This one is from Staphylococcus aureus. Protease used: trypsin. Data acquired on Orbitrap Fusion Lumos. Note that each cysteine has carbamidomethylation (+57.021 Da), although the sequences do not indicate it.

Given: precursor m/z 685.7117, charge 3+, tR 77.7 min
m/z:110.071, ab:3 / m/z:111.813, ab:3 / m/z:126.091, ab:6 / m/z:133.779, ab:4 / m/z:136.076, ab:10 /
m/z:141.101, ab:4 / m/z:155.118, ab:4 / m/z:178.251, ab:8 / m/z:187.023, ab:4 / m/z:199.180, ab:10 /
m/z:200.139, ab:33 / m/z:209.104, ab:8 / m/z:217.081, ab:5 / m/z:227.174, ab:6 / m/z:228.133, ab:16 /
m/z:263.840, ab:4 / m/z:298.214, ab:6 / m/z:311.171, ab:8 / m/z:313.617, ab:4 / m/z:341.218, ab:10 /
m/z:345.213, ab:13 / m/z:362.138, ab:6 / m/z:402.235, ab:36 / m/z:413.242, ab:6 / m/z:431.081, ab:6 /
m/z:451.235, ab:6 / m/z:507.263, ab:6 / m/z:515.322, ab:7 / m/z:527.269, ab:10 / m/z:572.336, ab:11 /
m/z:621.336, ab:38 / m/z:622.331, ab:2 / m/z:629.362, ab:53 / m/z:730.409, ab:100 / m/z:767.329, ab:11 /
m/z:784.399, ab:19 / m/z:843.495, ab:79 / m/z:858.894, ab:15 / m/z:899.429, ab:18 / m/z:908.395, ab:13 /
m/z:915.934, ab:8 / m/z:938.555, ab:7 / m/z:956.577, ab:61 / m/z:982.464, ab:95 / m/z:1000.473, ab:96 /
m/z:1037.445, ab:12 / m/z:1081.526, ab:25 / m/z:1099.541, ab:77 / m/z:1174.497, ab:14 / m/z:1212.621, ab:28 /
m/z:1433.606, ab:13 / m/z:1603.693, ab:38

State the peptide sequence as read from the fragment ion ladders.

The precursor ion at m/z 685.7117 carries charge 3+, so its neutral mass is 2054.113 Da.

y ions read from the C-terminal end; the starting point is water plus a proton (19.018):
y? 345.213: +326.195 = unidentified residues
y? 402.235: +57.022 = G
y? 515.322: +113.087 = L/I
y? 572.336: +57.014 = G
y? 629.362: +57.026 = G
y? 730.409: +101.047 = T
y? 843.495: +113.086 = L/I
y? 956.577: +113.082 = L/I
Spacing between the final y ion and MH+: 1098.54 = unidentified residues

Stepping through the b ions from the N-terminus, beginning from a proton (1.007):
b2 209.104: +208.097 = possibly A + H
b4 451.235: +242.131 = possibly E + L/I, or K + N
b? 621.336: +170.101 = possibly A + V, or G + L/I
b? 784.399: +163.063 = Y
b? 899.429: +115.030 = D
b? 1000.473: +101.044 = T
b? 1099.541: +99.068 = V
b? 1212.621: +113.080 = L/I

Reading, N- to C-terminus: {208.097}{242.131}{170.101}YDTVLLTGGLG{326.195} (unresolved stretches are given as masses). Any L could be I.

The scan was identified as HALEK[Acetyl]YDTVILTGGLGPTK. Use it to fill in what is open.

208.097: HA, 208.096 by calculation
242.131: LE, 242.127 by calculation
170.101: K[Acetyl], 170.106 by calculation
326.195: PTK, 326.195 by calculation
Whole peptide: calculated 2054.105 Da, measured 2054.113.

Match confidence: 90%
Fragment assignments:
ion	m/z
imm. H	110.07
imm. K(ac)-NH3	126.09
imm. Y	136.08
internal IL-CO	199.18
b2	209.10
internal DT	217.08
internal IL	227.17
internal GGL	228.13
b5++	311.17
y3	345.21
y4	402.24
y9-H2O++	413.24
b4	451.24
y5	515.32
y6	572.34
b5	621.34
y7	629.36
y8	730.41
b6	784.40
y9	843.50
b7	899.43
y10	956.58
b8-H2O	982.46
b8	1000.47
b9-H2O	1081.53
b9	1099.54
b10	1212.62